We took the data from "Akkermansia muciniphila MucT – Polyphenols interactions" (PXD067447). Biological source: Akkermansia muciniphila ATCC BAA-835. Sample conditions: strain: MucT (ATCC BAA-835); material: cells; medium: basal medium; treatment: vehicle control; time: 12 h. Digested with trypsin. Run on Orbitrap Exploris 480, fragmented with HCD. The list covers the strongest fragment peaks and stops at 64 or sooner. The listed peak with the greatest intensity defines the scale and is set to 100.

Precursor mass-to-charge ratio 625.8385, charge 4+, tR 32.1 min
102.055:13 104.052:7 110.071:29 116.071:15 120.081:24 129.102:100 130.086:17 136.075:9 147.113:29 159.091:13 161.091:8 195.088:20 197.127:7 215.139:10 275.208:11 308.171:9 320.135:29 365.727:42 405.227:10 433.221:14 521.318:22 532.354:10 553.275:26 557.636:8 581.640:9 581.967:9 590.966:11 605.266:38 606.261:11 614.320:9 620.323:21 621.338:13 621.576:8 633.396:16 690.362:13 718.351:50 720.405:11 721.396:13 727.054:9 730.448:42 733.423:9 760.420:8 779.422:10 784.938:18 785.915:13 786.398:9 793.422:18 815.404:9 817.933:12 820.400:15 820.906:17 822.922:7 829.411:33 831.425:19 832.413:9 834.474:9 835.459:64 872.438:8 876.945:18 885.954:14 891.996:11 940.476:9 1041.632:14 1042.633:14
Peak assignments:
129.102  y1-H2O
835.459  y15++
718.351  b7
730.448  y7
365.727  y7++
605.266  b6
829.411  b15++
320.135  b3
110.071  imm. H
147.113  y1
553.275  b15+++
831.425  b8
784.938  y14++
876.945  b16-H2O++
820.906  b15-NH3++
130.086  y1-NH3
633.396  y6
820.400  b15-H2O++
885.954  b16++
433.221  b4
102.055  imm. E
621.338  precursor-H2O++++
891.996  y16++
590.966  b16+++
275.208  y2
215.139  int IT
405.227  a4
532.354  y5
308.171  int HIG
733.423  y13++
621.576  precursor-NH3++++
197.127  int IT-H2O
Peptide: [-17.0265]-QAHIGDIITCHIRESIPTASVKK (99%)
Modifications: cyclisation to pyroglutamate on the N-terminus | Explained intensity: 66% | Bonds covered: 13 of 22 | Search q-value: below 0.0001 | Protein's organism: Akkermansia muciniphila | Residues whose order the peaks leave open: Q1-H3, G5-D6, H11-S15, A19-V21